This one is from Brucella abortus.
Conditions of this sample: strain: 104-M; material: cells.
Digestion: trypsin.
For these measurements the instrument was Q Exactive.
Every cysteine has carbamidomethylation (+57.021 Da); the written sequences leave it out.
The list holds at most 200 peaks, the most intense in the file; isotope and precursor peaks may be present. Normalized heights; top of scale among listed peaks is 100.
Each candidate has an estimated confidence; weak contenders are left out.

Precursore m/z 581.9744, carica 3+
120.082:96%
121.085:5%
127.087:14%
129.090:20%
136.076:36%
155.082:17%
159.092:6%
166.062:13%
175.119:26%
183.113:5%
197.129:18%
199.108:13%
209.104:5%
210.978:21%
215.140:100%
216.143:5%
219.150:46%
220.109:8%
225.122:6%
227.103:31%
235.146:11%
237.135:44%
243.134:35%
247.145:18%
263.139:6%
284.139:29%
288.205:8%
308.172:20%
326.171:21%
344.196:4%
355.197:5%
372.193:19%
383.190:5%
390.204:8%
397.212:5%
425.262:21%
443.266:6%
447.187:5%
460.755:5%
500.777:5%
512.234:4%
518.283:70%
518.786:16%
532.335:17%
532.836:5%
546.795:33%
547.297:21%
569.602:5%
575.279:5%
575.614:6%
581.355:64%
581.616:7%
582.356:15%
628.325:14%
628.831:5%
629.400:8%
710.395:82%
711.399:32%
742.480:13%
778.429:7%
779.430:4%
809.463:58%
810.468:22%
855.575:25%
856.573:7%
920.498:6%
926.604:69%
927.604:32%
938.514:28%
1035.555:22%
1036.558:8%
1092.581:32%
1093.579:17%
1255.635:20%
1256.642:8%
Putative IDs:
1) EIFVYGPEVEGVHLR (99%)
Modified residues: none | Elemental formula: C81H122N20O23 | Matched intensity: 68% | Cleavages seen: 11 of 14 | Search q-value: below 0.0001 | Species: Brucella abortus | Observed mass: 1742.901 Da
Labelled peaks: Imm-F at 120.082, Imm-F iso1 at 121.085, int(GP-28) at 127.087, Imm-Y at 136.076, int(GP) at 155.082, y1 at 175.119, int(PE-28) at 199.108, a2 at 215.140, a2 iso1 at 216.143, int(FV-28) at 219.150, b2-18 at 225.122, int(PE) at 227.103, int(VY-28) at 235.146, b2 at 243.134, int(FV) at 247.145, int(VY) at 263.139, y2 at 288.205, int(PEV) at 326.171, b3-18 at 372.193, int(GPEV) at 383.190, b3 at 390.204, y3 at 425.262, int(YGPE) at 447.187, y8-18^2 at 460.755, int(PEVEG) at 512.234, y9^2 at 518.283, y9^2 iso1 at 518.786, y10^2 at 546.795, y10^2 iso1 at 547.297, y11^2 at 628.325, y11^2 iso1 at 628.831, y6 at 710.395, y6 iso1 at 711.399, y7 at 809.463, y7 iso1 at 810.468, y8-18 at 920.498, y8 at 938.514, y9 at 1035.555, y9 iso1 at 1036.558, y10 at 1092.581, y10 iso1 at 1093.579, y11 at 1255.635, y11 iso1 at 1256.642
Likely also present: VHALLLEIVR, charge 2, m/z 581.87; its peaks: b2 at 237.135, b3 at 308.172, y5 at 629.400, y6 at 742.480, y8 at 926.604